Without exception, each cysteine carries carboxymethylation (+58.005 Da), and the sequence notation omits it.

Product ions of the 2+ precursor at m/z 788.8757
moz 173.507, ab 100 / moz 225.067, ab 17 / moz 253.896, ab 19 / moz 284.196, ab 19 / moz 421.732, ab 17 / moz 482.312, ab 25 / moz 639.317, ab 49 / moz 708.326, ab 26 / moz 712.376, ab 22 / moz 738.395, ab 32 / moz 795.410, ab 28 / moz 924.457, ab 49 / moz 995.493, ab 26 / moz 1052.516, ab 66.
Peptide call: GGQGPQGAEGPSGPAGPR (fairly high)
Modified residues: none
Mass error: -1.4 ppm
Intensity explained: 51%
Bonds covered: 6 of 17
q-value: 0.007
Precursor neutral mass: 1575.737 Da
Order taken from the database: G1-G4, P5-Q6, P11-R18
Peak identities: 1052.516 y12; 924.457 y10; 639.317 y14++; 738.395 y8; 795.410 y9; 995.493 y11

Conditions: The sample is from Mytilus edulis. Proteolysis was carried out with trypsin. Acquisition was done on Orbitrap Fusion.